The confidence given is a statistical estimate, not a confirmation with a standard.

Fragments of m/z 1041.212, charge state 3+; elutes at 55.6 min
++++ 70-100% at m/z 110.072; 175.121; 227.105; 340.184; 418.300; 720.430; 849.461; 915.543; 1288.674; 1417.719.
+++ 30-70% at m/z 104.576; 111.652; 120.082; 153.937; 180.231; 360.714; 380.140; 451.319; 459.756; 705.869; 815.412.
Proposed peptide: [TMTpro]-ISNTESSQTPELIEMQNHVIMFLR
Certainty: fairly confident
Not ruled out: none in contention
Monoisotopic mass: 3120.5908 Da
Bond coverage: 7 of 23
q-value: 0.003
Organism: Mus musculus
Assignments: y1+ = 175.121 | y7+ = 915.543 | y10+ = 1288.674 | y11+ = 1417.719 | b1+ = 418.300 | b4+ = 720.430 | b5+ = 849.461 | int PE = 227.105 | imm H = 110.072 | imm F = 120.082

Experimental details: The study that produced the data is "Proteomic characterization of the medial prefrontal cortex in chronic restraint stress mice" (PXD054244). Material from Mus musculus was analysed. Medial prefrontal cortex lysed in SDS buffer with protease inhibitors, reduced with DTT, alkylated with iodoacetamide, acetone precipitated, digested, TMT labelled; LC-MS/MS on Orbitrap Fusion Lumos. Conditions of this sample: material: medial prefrontal cortex. The protein sample was treated with trypsin for digestion. Measurements were performed with Orbitrap Fusion Lumos as the instrument.